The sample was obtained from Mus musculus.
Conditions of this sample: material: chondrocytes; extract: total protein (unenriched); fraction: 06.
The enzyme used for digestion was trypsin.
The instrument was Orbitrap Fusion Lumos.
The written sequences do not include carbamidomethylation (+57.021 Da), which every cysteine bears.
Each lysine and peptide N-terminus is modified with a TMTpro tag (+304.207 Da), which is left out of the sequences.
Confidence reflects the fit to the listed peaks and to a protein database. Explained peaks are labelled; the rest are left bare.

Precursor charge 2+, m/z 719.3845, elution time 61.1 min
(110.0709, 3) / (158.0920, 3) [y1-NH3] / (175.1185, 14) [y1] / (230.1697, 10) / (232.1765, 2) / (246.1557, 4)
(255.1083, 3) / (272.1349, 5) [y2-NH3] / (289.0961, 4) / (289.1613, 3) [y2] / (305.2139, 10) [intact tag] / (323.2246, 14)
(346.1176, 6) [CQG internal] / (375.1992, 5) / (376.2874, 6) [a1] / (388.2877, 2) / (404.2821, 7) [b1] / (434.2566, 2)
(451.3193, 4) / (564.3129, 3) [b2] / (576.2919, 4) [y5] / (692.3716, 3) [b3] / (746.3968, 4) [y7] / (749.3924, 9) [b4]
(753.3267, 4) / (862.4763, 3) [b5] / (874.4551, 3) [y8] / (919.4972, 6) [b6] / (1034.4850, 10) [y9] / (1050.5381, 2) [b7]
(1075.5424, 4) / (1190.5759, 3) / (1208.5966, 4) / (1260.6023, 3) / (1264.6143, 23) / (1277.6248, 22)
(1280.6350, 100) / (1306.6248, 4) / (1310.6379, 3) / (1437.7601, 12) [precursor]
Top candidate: VCQGIGMVNR [99%]
Modifications: only the fixed ones
Calculated mass: 1436.7553 Da
Mass error: -0.6 ppm
Share of listed intensity explained: 33%
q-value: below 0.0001
Protein match: Peptidyl-prolyl cis-trans isomerase-like 1 (Ppil1, Q9D0W5)
Residues: 132-141
Taxon: Mus musculus
Measured neutral mass: 1436.754 Da
Order taken from the database: none